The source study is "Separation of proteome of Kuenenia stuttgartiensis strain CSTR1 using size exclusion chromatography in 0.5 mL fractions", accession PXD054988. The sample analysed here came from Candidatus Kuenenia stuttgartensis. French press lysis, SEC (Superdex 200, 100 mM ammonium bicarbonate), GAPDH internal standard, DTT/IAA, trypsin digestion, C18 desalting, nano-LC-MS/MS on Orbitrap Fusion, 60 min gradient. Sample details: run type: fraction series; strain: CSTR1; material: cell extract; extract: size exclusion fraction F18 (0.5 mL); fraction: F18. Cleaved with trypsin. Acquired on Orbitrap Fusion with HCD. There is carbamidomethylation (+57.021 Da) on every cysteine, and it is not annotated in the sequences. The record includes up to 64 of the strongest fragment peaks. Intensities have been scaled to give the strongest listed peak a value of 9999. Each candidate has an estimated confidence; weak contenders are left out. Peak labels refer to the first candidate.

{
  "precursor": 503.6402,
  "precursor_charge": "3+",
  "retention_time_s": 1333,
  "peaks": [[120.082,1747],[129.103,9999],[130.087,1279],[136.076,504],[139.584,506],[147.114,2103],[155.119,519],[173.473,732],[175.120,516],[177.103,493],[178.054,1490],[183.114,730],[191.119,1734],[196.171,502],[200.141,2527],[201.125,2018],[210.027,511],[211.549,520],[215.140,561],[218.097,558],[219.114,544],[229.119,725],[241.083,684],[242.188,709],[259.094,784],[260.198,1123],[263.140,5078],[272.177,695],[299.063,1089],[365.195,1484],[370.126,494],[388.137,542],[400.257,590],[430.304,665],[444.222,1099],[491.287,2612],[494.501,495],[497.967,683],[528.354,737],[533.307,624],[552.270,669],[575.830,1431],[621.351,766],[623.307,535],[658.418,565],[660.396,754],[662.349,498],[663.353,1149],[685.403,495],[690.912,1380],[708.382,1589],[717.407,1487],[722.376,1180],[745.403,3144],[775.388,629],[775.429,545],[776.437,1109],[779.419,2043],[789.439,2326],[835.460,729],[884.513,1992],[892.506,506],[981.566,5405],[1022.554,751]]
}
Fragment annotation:
ion	m/z
y1-H2O	129.103
y9	981.566
y9(2+)	491.287
y1	147.114
y8	884.513
b11(2+)	575.830
y13(2+)	690.912
y1-NH3	130.087
y2	260.198
b5	528.354
y2-H2O	242.188
p-NH3(3+)	497.967
int. PPELD	552.270
y4	430.304
b4	400.257
y6	658.418
int. PPELDA	623.307
Matches:
1. KTGLKPPELDAVIK, confident
Error: +0.9 ppm; Explained intensity: 39%; From protein: D-3-phosphoglycerate dehydrogenase (serA, Q1PZY1); Residues: 36-49; Measured neutral mass: 1507.899 Da